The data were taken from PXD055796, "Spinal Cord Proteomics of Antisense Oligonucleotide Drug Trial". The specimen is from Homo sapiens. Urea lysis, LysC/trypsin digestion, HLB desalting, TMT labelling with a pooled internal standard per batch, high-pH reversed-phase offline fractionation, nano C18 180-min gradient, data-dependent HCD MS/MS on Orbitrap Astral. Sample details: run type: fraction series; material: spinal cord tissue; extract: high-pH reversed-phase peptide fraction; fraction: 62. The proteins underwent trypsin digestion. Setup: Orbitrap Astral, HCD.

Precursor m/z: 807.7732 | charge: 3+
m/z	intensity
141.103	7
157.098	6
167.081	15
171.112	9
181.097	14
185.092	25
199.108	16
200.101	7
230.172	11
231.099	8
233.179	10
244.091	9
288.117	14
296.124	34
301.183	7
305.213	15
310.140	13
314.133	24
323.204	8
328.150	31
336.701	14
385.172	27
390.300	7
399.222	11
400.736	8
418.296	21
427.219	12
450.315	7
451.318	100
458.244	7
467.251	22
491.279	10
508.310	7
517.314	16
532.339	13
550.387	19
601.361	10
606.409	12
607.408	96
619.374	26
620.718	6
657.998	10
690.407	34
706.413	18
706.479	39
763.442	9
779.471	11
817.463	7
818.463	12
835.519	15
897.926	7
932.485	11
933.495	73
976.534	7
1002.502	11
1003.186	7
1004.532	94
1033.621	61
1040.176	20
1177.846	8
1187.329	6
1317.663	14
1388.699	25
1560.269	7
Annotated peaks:
451.318 → y1
550.387 → y2
607.408 → y3
706.479 → y4
835.519 → y5
1033.621 → y7
517.314 → y7^2
1002.502 → y17^2
418.296 → b1
532.339 → b2
619.374 → b3
690.407 → b4
818.463 → b5
933.495 → b6
1004.532 → b7
1317.663 → b10
1388.699 → b11
508.310 → y7-H2O^2
601.361 → b3-H2O
390.300 → a1
976.534 → a7
157.098 → int(VG)
167.081 → int(PS-H2O)
171.112 → int(PT-CO)
181.097 → int(PT-H2O)
185.092 → int(PS)
199.108 → int(PT)
200.101 → int(AQ)
231.099 → int(TE)
244.091 → int(QD)
288.117 → int(SEA)
296.124 → int(PSE-H2O)
310.140 → int(PTE-H2O)
314.133 → int(PSE)
328.150 → int(PTE)
385.172 → int(APSE)
427.219 → int(PTEV)
305.213 → tag ion
Peptide call: (tmtpro)-INSAQDAPSEAPTEVGVK(tmtpro) - 0.99
Modifications: a TMTpro tag on the N-terminus and a TMTpro tag on K18
Formula: C92[13C]14H175N23[15N]4O36
Monoisotopic mass: 2420.3044 Da
Explained intensity: 79%
Bonds covered: 14 of 17
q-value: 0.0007
Observed mass: 2420.298 Da
Termini: one end was not made by the enzyme